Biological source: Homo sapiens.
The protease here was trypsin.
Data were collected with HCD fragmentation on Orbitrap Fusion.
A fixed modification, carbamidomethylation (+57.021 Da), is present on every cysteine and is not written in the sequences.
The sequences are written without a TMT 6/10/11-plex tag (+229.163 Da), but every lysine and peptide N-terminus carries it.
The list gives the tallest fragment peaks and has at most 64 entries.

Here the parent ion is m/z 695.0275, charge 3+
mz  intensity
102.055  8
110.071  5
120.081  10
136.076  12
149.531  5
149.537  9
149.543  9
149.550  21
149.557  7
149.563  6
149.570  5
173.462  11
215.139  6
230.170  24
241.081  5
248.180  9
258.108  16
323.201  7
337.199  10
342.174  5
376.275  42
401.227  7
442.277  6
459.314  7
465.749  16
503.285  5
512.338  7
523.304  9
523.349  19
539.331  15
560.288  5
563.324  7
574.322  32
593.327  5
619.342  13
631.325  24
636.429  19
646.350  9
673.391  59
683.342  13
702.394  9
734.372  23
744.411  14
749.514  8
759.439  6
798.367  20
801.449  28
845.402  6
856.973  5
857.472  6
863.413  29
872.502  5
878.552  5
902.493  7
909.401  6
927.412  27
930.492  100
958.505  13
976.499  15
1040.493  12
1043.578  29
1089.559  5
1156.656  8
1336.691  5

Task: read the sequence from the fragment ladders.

The neutral mass of the precursor (m/z 695.0275, 3+) is 2082.061 Da.

Starting from water plus a proton (19.018), the y series reads from the C-terminus:
y1 376.275: +357.257 = K(+229.16)
y3 683.342: +307.067 = a gap that may be C(+57.02) + M(+15.99) (this step gives no order)
y4 798.367: +115.025 = D
y5 927.412: +129.045 = E
y6 1040.493: +113.081 = L/I
Remainder from the last y ion to MH+: 1042.57 = a gap (residues unknown)

b series from the N-terminal end, starting value H+ (1.007):
b2 503.285: +502.278 = a gap that may be C(+57.02) + L/I, or S + W, after taking off the terminal +229.16 (this step gives no order)
b3 574.322: +71.037 = A
b4 673.391: +99.069 = V
b5 801.449: +128.058 = Q
b6 930.492: +129.043 = E
b7 1043.578: +113.086 = L/I
b8 1156.656: +113.078 = L/I

What the steps support is <502.278>AVQELLED<307.067>K; they leave the rest open. Each L may be isoleucine.

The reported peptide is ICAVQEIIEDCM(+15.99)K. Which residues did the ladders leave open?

(+229.16)-IC(+57.02) accounts for the 502.278 gap (calc. 502.278).
C(+57.02)M(+15.99) accounts for the 307.067 gap (calc. 307.066).
Calculated mass 2082.057 Da; observed 2082.061 Da.

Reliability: 99%
Peak identities:
b6: 930.492
b4: 673.391
y1: 376.275
b3: 574.322
y5-CH4SO: 863.413
b7: 1043.578
b5: 801.449
y5: 927.412
tag ion: 230.170
y4-CH4SO: 734.372
y4: 798.367
internal QE: 258.108
y6-CH4SO: 976.499
y3: 683.342
y3-CH4SO: 619.342
y6: 1040.493
b8: 1156.656
E immonium: 102.055
y2-CH4SO: 459.314
a6: 902.493
y5-H2O: 909.401
b2: 503.285
y3²⁺: 342.174